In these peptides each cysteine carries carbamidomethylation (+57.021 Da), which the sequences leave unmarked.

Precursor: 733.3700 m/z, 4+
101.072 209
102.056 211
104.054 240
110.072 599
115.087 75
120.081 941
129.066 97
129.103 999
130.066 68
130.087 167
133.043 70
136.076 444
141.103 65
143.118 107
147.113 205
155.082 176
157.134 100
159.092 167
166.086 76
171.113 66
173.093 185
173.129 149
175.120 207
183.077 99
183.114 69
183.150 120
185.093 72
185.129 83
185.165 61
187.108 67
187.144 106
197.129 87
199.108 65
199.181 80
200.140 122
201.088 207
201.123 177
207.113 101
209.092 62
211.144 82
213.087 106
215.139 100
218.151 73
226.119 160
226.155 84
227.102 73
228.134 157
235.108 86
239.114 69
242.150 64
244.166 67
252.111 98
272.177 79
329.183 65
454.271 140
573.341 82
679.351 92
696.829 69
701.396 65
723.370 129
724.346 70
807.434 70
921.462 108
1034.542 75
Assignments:
| m/z | ion |
|---|---|
| 147.113 | y1 |
| 218.151 | y2 |
| 573.341 | y5 |
| 701.396 | y6 |
| 696.829 | y11++ |
| 201.088 | b2 |
| 129.103 | y1-H2O |
| 130.087 | y1-NH3 |
| 200.140 | y2-H2O |
| 201.123 | y2-NH3 |
| 329.183 | y3-NH3 |
| 183.077 | b2-H2O |
| 921.462 | b8-H2O |
| 1034.542 | b9-H2O |
| 102.056 | a1 |
| 173.093 | a2 |
| 157.134 | int AL-CO |
| 185.129 | int AL |
| 228.134 | int IN |
| 252.111 | int NH |
| 101.072 | immonium Q |
| 104.054 | immonium M |
| 110.072 | immonium H |
| 120.081 | immonium F |
| 136.076 | immonium Y |
Peptide matches: {"EALINHFNLMINKYFEDHQVQQAK": "fairly high"}
PTMs: none
Chemical formula: C132H200N36O38S
Calculated monoisotopic mass: 2929.4545 Da
Intensity explained: 61%
Cleavages seen: 6 of 23
Stretches of unproven order: E1-A2, L3-K13, Y14-H18, V20-Q22

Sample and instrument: Material from Homo sapiens was analysed. Recorded for this sample: material: peripheral blood mononuclear cells; treatment: inflammatory stimulation; extract: nuclear proteins; method: Q Exactive LC-MS/MS. Proteolytic enzyme: trypsin. Acquired with HCD fragmentation.